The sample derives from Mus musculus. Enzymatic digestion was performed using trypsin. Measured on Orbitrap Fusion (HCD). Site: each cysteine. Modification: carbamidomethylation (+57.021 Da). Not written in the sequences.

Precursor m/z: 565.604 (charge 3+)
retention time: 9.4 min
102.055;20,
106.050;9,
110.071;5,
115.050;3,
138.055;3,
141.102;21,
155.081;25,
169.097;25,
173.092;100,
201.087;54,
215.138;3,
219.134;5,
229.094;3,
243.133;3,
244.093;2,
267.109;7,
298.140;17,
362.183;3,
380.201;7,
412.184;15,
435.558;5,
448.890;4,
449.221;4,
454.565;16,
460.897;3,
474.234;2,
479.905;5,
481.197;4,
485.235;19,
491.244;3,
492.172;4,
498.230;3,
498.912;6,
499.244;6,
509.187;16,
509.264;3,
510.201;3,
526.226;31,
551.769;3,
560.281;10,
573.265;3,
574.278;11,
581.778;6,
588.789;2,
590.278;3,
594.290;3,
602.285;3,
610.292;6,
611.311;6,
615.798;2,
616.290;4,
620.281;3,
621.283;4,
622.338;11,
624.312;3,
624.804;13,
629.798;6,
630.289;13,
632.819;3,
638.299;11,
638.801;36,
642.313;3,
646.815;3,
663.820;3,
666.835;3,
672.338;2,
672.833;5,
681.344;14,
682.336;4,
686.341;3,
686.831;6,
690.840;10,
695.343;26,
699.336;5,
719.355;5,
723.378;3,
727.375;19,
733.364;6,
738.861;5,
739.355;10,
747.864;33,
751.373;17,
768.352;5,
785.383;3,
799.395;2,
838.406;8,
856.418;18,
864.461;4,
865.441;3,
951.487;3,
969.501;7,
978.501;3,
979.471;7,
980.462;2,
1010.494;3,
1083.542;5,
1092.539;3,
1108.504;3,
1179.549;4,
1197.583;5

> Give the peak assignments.
106.050 = y1 | 219.134 = y2 | 485.235 = y4 | 727.375 = y5 | 856.418 = y6 | 969.501 = y7 | 1083.542 = y8 | 1197.583 = y9 | 663.820 = y10++ | 699.336 = y11++ | 747.864 = y12++ | 498.912 = y12+++ | 201.087 = b2 | 298.140 = b3 | 838.406 = y6-H2O | 951.487 = y7-H2O | 738.861 = y12-H2O++ | 739.355 = y12-NH3++ | 173.092 = a2 | 412.184 = PAEN internal | 526.226 = PAENN internal | 102.055 = imm. E | 110.071 = imm. H | 499.244 = y12+++ 13C

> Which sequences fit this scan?
AEPAENNLEK(+114.04)HELS, probability 99%